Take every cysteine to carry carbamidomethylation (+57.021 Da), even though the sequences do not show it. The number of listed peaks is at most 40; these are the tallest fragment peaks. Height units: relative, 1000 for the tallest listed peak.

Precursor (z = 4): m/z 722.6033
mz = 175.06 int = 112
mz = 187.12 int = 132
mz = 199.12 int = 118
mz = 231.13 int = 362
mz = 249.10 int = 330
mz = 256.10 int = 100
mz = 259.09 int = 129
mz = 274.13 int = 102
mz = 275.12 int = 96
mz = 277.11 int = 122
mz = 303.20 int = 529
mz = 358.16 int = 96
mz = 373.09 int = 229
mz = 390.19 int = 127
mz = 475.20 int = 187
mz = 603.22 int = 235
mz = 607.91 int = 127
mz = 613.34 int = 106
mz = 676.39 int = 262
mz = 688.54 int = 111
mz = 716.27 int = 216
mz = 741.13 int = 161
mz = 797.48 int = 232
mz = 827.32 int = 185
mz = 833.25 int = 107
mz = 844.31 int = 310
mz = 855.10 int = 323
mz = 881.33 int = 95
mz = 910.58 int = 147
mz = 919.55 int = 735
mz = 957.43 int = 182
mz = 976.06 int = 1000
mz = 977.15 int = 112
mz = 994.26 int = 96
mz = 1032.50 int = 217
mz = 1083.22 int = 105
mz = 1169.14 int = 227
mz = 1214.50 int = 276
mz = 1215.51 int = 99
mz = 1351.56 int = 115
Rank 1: EFNCN(+0.98)GTIIEDIEHGSIIQLQGDKR
Match confidence: 0.98
Modifications: deamidation on N5
Chemical formula: C122H195N35O44S
Monoisotopic mass: 2886.3818 Da
Precursor error: +0.8 ppm
Backbone bonds with an ion: 19 of 24
Order not fixed by the main ion series: E1-F2, N5-G6, G15-I17, G22-D23
Assigned peaks:
- y1+, 175.06
- a2+, 249.10
- b2-H2O+, 259.09
- b2+, 277.11
- y2+, 303.20
- b3-H2O+, 373.09
- y4+, 475.20
- y5+, 603.22
- y11++, 607.91
- y16+++, 613.34
- y12++, 676.39
- y6+, 716.27
- y13++, 741.13
- y14++, 797.48
- y22+++, 833.25
- y7+, 844.31
- y15++, 855.10
- y16-H2O++, 910.58
- y16++, 919.55
- y8+, 957.43
- y17++, 976.06
- y18++, 1032.50
- y19++, 1083.22
- y21++, 1169.14
- y11+, 1214.50
- y11+ isotope, 1215.51
- y12+, 1351.56

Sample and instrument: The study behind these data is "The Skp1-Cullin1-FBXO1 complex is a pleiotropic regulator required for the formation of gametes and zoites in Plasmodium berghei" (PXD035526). Sample source (organism): Plasmodium berghei anka. Conditions of this sample: strain: ANKA; extract: anti-HA co-immunoprecipitation. Fragment masses are of low resolution, good to about 0.5 m/z.